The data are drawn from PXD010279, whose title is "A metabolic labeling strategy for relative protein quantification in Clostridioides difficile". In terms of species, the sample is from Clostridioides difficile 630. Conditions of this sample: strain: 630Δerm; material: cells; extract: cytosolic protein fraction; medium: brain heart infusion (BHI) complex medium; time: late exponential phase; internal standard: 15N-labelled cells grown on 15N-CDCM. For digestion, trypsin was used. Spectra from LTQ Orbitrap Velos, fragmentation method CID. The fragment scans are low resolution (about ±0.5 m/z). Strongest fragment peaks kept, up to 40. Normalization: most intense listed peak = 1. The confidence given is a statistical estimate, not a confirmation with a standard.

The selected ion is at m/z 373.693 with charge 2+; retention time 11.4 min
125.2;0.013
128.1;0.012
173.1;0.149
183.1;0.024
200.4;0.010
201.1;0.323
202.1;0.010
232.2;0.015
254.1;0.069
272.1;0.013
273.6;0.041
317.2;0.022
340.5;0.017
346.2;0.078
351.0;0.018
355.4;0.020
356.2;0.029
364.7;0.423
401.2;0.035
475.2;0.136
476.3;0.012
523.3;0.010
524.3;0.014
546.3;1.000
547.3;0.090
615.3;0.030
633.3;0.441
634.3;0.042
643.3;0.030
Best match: ISAENGR (99%)
Modifications: none | Share of listed intensity explained: 94% | Cleavages seen: 5 of 6 | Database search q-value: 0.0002 | Precursor neutral mass: 745.371 Da
Fragment annotation:
a2 173.1
b2-H2O 183.1
b2 201.1
y2 232.2
b3-H2O 254.1
y5(2+) 273.6
y6(2+) 317.2
y3 346.2
prec-H2O(2+) 364.7
b4 401.2
y4 475.2
y4+i 476.3
y5 546.3
y5+i 547.3
y6-H2O 615.3
y6 633.3
y6+i 634.3